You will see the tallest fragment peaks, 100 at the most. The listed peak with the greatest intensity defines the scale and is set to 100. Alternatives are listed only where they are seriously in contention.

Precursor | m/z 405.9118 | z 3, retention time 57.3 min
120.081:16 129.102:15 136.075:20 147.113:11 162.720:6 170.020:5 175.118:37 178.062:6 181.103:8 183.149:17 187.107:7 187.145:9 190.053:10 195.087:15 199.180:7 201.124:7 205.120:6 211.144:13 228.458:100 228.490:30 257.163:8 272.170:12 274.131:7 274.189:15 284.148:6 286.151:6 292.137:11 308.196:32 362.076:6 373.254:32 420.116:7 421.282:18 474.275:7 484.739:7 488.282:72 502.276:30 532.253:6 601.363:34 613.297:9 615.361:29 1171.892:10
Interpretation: GHPPLLLDVVR (secure, 99%)
PTMs: none; Theoretical neutral mass: 1214.7135 Da; Error: +0.0 ppm; Cleavages seen: 8 of 10; Taxon: Homo sapiens; Neutral mass: 1214.714 Da; Order taken from the database: G1-H2, P4-L5
Ion assignments: y1 175.118, internal PL-CO 183.149, b2 195.087, internal PL 211.144, y2-NH3 257.163, b3-H2O 274.131, y2 274.189, b3 292.137, internal PPL 308.196, y3 373.254, internal PPLL 421.282, y4 488.282, b5 502.276, y5 601.363, b6 615.361

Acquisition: The biological material was derived from Homo sapiens. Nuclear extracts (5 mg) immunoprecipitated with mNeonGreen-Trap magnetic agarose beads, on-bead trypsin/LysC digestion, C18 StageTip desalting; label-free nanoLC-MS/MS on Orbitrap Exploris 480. Recorded for this sample: strain: HEK-293T; material: nuclear extract; extract: mNeonGreen-Trap immunoprecipitation. The digesting enzyme was trypsin. Fragmentation was carried out by HCD, with Orbitrap Exploris 480 as the instrument.